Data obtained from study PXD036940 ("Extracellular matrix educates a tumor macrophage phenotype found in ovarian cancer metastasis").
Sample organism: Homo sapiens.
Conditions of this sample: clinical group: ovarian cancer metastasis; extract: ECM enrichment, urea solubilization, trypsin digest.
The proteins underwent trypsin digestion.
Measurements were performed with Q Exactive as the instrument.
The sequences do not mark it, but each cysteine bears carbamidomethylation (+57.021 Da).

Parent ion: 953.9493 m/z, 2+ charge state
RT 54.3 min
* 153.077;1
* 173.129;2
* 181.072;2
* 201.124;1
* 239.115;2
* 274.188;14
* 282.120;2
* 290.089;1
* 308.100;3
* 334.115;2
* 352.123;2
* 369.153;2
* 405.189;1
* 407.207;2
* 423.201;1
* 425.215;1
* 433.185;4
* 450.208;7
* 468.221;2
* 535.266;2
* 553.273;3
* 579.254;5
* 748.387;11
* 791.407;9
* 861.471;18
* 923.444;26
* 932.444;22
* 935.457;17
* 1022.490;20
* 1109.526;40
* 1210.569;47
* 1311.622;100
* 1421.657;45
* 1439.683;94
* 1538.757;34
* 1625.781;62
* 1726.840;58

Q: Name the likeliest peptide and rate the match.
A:
1. [Carbamyl]-HTSVQTTSSGSGPFTDVR (high, 85%)

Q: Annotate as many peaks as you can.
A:
y13 1311.622
y14 1439.683
y16 1625.781
y17 1726.840
y12 1210.569
y14-H2O 1421.657
y11 1109.526
y15 1538.757
y10 1022.490
y9 935.457
y2 274.188
y7 791.407
b4-H2O 450.208
b5-NH3 579.254
b3 369.153
b4 468.221
b2 282.120
b1 181.072
a1 153.077

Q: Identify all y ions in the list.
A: y2, y7, y9, y10, y11, y12, y13, y14, y15, y16 and y17.